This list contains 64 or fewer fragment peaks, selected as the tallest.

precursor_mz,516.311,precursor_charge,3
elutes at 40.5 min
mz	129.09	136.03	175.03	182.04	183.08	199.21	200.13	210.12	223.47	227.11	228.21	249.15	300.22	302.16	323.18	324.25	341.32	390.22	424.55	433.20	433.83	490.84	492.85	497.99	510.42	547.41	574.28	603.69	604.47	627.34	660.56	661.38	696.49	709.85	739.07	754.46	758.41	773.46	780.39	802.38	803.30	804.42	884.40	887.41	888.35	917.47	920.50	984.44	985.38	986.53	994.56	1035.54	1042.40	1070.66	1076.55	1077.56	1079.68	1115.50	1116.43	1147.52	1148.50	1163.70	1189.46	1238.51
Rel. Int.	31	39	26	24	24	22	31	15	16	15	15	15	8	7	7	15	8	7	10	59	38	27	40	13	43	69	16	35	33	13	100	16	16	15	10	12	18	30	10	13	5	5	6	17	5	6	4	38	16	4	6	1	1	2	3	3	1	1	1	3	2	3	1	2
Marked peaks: 175.03 (y1), 433.20 (y8²⁺), 490.84 (y9²⁺), 547.41 (y10²⁺), 603.69 (y11²⁺), 660.56 (y12²⁺), 709.85 (y13²⁺), 341.32 (b3), 1076.55 (y10-NH3), 210.12 (b2-H2O), 323.18 (b3-H2O), 324.25 (b3-NH3), 200.13 (a2), 510.42 (prec-H2O³⁺)
Assignment: QVLIIDGRGHLLGR (prob. 0.99)
Mods: none | Intensity explained: 41% | Bond coverage: 7 of 13 | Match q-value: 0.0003 | Observed mass: 1545.911 Da | Stretches of unproven order: G7-G13

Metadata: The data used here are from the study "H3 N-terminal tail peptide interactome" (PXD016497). Origin (species): Xenopus laevis. Conditions of this sample: material: egg extract; extract: biotinylated H3.3 N-terminal tail peptide pull-down, streptavidin beads. Protein cleavage by trypsin. MS instrument: Orbitrap Fusion | fragmentation: HCD. Fragment masses are of low resolution, good to about 0.5 m/z.